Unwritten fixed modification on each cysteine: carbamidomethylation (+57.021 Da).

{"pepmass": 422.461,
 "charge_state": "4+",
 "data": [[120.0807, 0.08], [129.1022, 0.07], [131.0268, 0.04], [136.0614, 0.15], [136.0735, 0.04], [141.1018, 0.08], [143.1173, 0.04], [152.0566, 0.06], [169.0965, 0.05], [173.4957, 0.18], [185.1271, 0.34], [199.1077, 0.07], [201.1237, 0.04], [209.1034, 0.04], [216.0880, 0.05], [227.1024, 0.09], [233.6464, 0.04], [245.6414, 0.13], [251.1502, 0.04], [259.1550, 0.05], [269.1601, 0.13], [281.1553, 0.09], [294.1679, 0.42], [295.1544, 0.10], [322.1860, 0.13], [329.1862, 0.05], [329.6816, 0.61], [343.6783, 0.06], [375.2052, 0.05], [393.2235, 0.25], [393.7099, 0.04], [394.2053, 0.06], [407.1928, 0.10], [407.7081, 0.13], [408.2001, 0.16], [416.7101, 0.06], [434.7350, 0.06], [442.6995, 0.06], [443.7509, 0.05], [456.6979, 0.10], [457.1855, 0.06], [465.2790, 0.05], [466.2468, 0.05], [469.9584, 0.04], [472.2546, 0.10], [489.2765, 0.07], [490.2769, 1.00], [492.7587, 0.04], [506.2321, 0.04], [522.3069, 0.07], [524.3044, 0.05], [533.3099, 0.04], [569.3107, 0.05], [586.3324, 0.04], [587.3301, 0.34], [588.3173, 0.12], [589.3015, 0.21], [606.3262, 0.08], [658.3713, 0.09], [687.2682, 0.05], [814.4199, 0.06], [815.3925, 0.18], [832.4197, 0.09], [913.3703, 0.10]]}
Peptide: QER[Label:13C(6)15N(4)]LS[Phospho]PEVAPPAHR[Label:13C(6)15N(4)]
Match probability: 99%
Competing matches: none
PTMs: a heavy SILAC label on R3, phosphorylation on S5 and a heavy SILAC label on R14
Formula: C56[13C]12H112N15[15N]8O24P
Source protein: Smad nuclear-interacting protein 1 (SNIP1, Q8TAD8)
Protein positions: 31-44
Fragment assignments: y1 = 185.13, y2 = 322.19, y3 = 393.22, y4 = 490.28, y4^2+ = 245.64, y5 = 587.33, y5^2+ = 294.17, y6 = 658.37, y8-H2O^2+ = 434.74, b3-NH3 = 407.19, b5-H3PO4 = 606.33, b5-NH3 = 687.27, b7-H3PO4 = 832.42, b7-NH3 = 913.37, b7-H3PO4^2+ = 416.71, b7-H2O^2+ = 456.70, b7-NH3^2+ = 457.19, b8-H3PO4^2+ = 466.25, b8-H2O^2+ = 506.23, internal-AP-CO = 141.10, internal-AP = 169.10, internal-PE-CO = 199.11, internal-AH = 209.10, internal-PE = 227.10

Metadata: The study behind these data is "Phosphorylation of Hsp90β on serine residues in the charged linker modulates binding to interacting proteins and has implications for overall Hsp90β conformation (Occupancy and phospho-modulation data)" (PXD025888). The sample was obtained from Homo sapiens. Data acquired on Orbitrap Fusion.